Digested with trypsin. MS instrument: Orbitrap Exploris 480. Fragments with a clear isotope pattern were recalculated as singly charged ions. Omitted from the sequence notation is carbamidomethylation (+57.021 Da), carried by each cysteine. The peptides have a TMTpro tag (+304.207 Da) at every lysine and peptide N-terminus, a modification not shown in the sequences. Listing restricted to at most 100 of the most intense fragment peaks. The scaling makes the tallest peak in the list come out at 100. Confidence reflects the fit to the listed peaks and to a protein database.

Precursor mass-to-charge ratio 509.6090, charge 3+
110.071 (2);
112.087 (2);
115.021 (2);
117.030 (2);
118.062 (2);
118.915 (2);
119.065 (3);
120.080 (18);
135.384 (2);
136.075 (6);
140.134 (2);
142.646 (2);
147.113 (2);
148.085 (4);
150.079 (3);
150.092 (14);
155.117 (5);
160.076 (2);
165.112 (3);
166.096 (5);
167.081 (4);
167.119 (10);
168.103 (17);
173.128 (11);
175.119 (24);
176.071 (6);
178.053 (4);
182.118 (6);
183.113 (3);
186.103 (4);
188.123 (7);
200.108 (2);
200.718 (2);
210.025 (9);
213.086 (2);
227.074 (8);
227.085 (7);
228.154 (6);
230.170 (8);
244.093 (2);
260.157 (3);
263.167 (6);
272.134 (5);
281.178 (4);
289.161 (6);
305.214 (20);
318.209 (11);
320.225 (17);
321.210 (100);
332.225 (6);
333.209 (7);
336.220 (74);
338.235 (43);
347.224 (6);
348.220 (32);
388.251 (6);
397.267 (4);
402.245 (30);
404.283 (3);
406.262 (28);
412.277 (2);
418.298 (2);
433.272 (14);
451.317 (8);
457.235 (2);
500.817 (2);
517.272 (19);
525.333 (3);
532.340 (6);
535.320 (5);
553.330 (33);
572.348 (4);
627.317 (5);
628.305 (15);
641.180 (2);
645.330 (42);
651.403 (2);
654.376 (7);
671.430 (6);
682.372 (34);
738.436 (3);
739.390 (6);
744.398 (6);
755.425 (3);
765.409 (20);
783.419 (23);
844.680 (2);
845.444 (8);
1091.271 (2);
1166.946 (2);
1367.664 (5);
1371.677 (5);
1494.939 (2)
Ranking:
- TFETVQDLNR: near certain
Formula: C60[13C]7H108N16[15N]2O22
Theoretical neutral mass: 1525.8061 Da
Precursor error: -0.6 ppm
Share of listed intensity explained: 38%
Cleavages seen: 9 of 9
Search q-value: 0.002
Observed mass: 1525.805 Da
Ions assigned: 645.330 -> y5, 682.372 -> b3, 553.330 -> b2, 402.245 -> y3, 406.262 -> b1, 175.119 -> y1, 783.419 -> b4, 765.409 -> b4-H2O, 305.214 -> intact tag, 517.272 -> y4, 120.080 -> Imm-F, 628.305 -> y5-NH3, 845.444 -> y7, 654.376 -> a3, 744.398 -> y6, 289.161 -> y2, 272.134 -> y2-NH3, 535.320 -> b2-H2O, 627.317 -> y5-H2O, 525.333 -> a2, 755.425 -> a4, 112.087 -> Imm-R-NH3